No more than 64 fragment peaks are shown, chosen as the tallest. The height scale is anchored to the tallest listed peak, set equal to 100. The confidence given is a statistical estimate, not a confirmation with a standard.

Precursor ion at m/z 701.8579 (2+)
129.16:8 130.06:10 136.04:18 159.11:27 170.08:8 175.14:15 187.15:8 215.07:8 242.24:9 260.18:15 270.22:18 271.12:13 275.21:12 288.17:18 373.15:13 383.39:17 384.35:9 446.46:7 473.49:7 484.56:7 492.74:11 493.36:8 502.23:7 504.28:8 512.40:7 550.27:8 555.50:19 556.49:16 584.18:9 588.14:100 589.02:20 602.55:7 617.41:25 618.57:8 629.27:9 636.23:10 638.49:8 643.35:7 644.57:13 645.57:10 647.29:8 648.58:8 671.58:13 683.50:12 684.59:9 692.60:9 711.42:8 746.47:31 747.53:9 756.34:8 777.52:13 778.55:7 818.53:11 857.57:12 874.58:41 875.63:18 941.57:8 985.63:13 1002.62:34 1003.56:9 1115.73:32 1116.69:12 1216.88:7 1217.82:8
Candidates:
1. WTLQQEGNTAVR (prob. 99%)
Formula: C60H95N19O20 | Calculated mass: 1401.7001 Da | Precursor error: +0.8 ppm | Intensity explained: 36% | Backbone bonds with an ion: 8 of 11 | Organism: Toxoplasma gondii | Neutral mass: 1401.701 Da | Residues whose order the peaks leave open: G7-N8, T9-V11
What each peak is:
129.16 8 ?
130.06 10 ?
136.04 18 ?
159.11 27 ?
170.08 8 ?
175.14 15 y1
187.15 8 ?
215.07 8 ?
242.24 9 ?
260.18 15 a2
270.22 18 b2-H2O
271.12 13 ?
275.21 12 ?
288.17 18 b2
373.15 13 ?
383.39 17 b3-H2O
384.35 9 ?
446.46 7 y4
473.49 7 ?
484.56 7 ?
492.74 11 ?
493.36 8 ?
502.23 7 ?
504.28 8 ?
512.40 7 b4-NH3
550.27 8 ?
555.50 19 ?
556.49 16 ?
584.18 9 ?
588.14 100 ?
589.02 20 ?
602.55 7 ?
617.41 25 y6
618.57 8 y6 13C
629.27 9 ?
636.23 10 ?
638.49 8 ?
643.35 7 ?
644.57 13 ?
645.57 10 ?
647.29 8 ?
648.58 8 ?
671.58 13 ?
683.50 12 ?
684.59 9 ?
692.60 9 ?
711.42 8 ?
746.47 31 y7
747.53 9 y7 13C
756.34 8 ?
777.52 13 ?
778.55 7 ?
818.53 11 ?
857.57 12 ?
874.58 41 y8
875.63 18 y8 13C
941.57 8 ?
985.63 13 ?
1002.62 34 y9
1003.56 9 y9 13C
1115.73 32 y10
1116.69 12 y10 13C
1216.88 7 y11
1217.82 8 ?

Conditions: The sample was prepared from Toxoplasma gondii. The peptides result from digestion with trypsin. MS used: Orbitrap Eclipse. Fragment masses are of low resolution, good to about 0.5 m/z.